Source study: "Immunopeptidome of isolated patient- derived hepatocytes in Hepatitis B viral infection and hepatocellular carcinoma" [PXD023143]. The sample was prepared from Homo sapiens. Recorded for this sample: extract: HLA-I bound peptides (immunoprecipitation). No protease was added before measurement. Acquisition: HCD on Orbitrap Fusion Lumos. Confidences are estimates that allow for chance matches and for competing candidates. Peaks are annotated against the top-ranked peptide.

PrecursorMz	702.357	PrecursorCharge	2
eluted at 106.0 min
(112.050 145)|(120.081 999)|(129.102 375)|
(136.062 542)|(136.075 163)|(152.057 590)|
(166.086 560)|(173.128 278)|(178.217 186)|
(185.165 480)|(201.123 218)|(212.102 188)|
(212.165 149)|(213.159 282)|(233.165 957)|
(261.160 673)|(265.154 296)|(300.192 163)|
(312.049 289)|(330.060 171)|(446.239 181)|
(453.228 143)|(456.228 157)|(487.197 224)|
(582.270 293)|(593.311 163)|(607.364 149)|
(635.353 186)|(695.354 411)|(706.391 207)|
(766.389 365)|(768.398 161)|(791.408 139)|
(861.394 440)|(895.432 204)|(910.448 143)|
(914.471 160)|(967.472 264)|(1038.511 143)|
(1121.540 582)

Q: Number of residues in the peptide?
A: 14 residues.

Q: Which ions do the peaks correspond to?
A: y_1 166.086; y_2 265.154; b_2 261.160; b_6 635.353; b_7 706.391; b_9 910.448; b_10 967.472; b_11 1038.511; b_12-H2O 1121.540; a_2 233.165; a_6 607.364; int. TV-CO 173.128; int. TV 201.123; immonium F 120.081

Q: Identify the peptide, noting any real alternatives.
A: FLFGGLAGM(ox)GATVF
Confidence in the match: very strong, 99%
Runners-up: -

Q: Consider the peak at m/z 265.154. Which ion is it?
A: For m/z 265.154, the assignment is y_2: the last 2 residues (VF), charge 1+.

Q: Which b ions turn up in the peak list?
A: b2, b6, b7, b9, b10 and b11.